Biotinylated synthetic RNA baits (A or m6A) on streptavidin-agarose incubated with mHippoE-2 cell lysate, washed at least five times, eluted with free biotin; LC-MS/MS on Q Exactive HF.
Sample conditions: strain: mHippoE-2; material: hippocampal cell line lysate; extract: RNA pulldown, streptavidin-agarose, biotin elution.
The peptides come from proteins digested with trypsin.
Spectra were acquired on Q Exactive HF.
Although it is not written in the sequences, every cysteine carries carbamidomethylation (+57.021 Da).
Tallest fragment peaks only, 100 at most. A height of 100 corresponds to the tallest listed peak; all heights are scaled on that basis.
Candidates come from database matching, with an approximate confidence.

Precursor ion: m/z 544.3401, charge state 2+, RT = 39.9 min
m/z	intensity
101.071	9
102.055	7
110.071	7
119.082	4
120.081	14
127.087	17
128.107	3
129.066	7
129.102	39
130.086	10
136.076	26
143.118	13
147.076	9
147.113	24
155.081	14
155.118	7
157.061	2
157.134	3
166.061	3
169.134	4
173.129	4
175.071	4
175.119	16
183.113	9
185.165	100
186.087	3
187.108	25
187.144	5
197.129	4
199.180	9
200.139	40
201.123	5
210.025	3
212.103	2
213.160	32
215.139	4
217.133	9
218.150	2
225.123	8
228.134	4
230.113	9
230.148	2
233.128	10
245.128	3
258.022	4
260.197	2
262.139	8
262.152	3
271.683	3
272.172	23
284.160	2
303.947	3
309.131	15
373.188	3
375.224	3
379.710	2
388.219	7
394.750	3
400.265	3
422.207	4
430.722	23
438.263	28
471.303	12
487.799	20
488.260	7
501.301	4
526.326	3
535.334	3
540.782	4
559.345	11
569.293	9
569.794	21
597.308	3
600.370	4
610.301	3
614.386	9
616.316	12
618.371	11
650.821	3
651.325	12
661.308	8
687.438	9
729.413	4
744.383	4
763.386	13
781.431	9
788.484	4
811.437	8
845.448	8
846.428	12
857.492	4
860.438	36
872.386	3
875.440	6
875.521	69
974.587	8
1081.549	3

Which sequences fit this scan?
{"IVSTKAILDK": "99%"}

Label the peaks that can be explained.
y1 at 147.113 | y2 at 262.139 | y3 at 375.224 | y5 at 559.345 | y6 at 687.438 | y7 at 788.484 | y7 2+ at 394.750 | y8 at 875.521 | y8 2+ at 438.263 | y9 at 974.587 | y9 2+ at 487.799 | b2 at 213.160 | b6 at 600.370 | y1-H2O at 129.102 | y1-NH3 at 130.086 | a2 at 185.165 | precursor-H2O 2+ at 535.334 | STKA internal at 388.219
Likely interfering peptide: SSGPYGGGGQYFAKPR [z=3] - b2 at 175.071 | y1 at 175.119 | y2 at 272.172 | y3 at 400.265 | y4 at 471.303 | y5 at 618.371 | y6 at 781.431